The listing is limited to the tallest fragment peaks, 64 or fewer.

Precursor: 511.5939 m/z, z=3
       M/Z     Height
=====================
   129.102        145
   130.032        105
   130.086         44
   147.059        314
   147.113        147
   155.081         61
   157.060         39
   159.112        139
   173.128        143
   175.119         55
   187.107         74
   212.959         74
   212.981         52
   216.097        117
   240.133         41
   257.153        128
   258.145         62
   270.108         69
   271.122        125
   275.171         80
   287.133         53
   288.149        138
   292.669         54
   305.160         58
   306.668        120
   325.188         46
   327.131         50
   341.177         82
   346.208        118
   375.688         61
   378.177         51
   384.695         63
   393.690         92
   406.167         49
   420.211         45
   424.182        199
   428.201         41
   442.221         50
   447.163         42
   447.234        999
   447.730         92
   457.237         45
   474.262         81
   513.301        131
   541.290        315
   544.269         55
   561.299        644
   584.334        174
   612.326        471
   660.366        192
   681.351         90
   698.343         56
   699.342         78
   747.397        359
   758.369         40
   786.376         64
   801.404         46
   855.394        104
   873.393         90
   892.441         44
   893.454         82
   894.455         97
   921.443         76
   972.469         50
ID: MRPGVAC[Propionamide]SVSQAQK - almost certain
Modifications: propionamide on C7
Molecular formula: C62H109N21O20S2
Monoisotopic mass: 1531.7599 Da
Error: -0.0 ppm
Explained intensity: 54%
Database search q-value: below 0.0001
Assignments:
ion	m/z
y5	561.299
b6	612.326
y7	747.397
b5	541.290
y6	660.366
a6	584.334
y1	147.113
y1-H2O	129.102
internal SV-CO	159.112
b2	288.149
b2-NH3	271.122
b6^2	306.668
y3	346.208
internal SQ	216.097
b8-H2O	855.394
b7^2	393.690
y4	474.262
y2	275.171
y8	921.443
internal SV	187.107
b7	786.376
y2-NH3	258.145
internal PG	155.081
y5-NH3	544.269
internal SQA	287.133
b9	972.469
b4	442.221
internal PGVA	325.188
y4-NH3	457.237
y1-NH3	130.086
b8-H2O^2	428.201

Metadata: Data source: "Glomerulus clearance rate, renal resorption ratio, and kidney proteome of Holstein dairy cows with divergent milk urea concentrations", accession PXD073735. The sample was obtained from Bos taurus. Sample conditions: strain: German Holstein; material: kidney cortex and medulla; medium: total mixed ration, 15% crude protein. Proteins were digested with trypsin. For these measurements the instrument was Q Exactive HF.